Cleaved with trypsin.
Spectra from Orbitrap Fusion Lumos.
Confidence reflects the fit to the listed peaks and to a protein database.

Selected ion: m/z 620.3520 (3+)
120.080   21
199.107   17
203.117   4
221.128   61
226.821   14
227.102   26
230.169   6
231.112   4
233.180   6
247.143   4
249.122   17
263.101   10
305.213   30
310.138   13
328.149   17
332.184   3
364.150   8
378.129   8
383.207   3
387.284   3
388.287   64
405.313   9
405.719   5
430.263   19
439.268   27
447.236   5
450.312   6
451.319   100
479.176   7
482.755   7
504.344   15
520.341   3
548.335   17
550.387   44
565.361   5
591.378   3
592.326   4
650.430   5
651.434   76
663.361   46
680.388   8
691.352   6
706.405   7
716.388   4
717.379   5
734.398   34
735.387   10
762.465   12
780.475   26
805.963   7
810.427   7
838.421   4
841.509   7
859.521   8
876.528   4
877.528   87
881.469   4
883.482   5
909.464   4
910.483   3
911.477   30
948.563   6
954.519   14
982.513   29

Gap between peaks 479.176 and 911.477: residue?
Gap 432.301: lysine (K) with a TMTpro tag, residue mass 432.302.

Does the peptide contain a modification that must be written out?
Yes, the peptide bears a TMTpro tag on K5 and a TMTpro tag on K11.

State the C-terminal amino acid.
K = lysine.

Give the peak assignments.
y_1 (451.32), y_2 (550.39), y_3 (651.43), y_4 (780.48), y_5 (877.53), y_5++ (439.27), y_6 (948.56), y_9++ (805.96), b_2 (249.12), b_3 (364.15), b_4 (479.18), b_5 (911.48), b_6 (982.51), y_4-H2O (762.47), y_5-H2O (859.52), y_5-H2O++ (430.26), b_2-H2O (231.11), b_5-H2O++ (447.24), b_6-H2O++ (482.76), a_2 (221.13), a_5 (883.48), a_6 (954.52), internal PE-CO (199.11), internal PE (227.10), internal FD (263.10), internal PET-H2O (310.14), internal PET (328.15), internal FDD (378.13), internal K[TMTpro]A (504.34), internal DK[TMTpro]-CO (520.34), internal DK[TMTpro] (548.34), internal DDK[TMTpro] (663.36), internal DDK[TMTpro]A (734.40), internal FDDK[TMTpro] (810.43), immonium F (120.08), cleaved tag (305.21)

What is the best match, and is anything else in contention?
TFDDK[TMTpro]APETVK[TMTpro]
Probability correct: 99%
Other possibilities: nothing close

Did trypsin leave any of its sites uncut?
Cleavage was missed after K5, for a total of 1.

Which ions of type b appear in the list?
b2, b3, b4, b5 and b6.